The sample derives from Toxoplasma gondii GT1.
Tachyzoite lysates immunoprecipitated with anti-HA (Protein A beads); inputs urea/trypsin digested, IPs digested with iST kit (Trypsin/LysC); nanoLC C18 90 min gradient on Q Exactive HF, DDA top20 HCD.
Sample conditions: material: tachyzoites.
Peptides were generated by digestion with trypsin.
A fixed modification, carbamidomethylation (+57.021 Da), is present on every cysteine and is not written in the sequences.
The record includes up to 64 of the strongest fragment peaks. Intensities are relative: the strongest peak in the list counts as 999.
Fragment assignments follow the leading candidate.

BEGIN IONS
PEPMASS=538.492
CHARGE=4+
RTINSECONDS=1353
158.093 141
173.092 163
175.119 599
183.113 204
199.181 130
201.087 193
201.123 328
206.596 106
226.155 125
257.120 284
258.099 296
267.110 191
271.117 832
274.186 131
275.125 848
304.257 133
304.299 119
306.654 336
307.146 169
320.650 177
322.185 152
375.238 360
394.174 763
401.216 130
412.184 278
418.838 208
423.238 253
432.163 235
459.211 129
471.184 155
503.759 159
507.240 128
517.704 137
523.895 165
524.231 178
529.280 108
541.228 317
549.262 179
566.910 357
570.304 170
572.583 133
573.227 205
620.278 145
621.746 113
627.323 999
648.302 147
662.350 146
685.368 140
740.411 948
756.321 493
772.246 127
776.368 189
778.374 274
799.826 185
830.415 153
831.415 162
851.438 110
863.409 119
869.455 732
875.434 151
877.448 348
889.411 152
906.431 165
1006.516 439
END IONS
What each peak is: 175.12 -> y1; 322.19 -> y2; 423.24 -> y3; 570.30 -> y4; 627.32 -> y5; 740.41 -> y6; 869.46 -> y7; 1006.52 -> y8; 503.76 -> y8++; 756.32 -> y12++; 275.13 -> b2; 412.18 -> b3; 206.60 -> b3++; 541.23 -> b4; 271.12 -> b4++; 320.65 -> b5++; 573.23 -> b9++; 471.18 -> b11+++; 158.09 -> y1-NH3; 851.44 -> y7-H2O; 394.17 -> b3-H2O; 267.11 -> int(HE)
Best match: HHHEVGCCQHELGFTFR
Probability correct: 99%
Formula: C92H131N31O26S2; Theoretical neutral mass: 2149.9323 Da; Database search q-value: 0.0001; Organism: Toxoplasma gondii; Neutral mass: 2149.939 Da; Stretches of unproven order: G6-Q9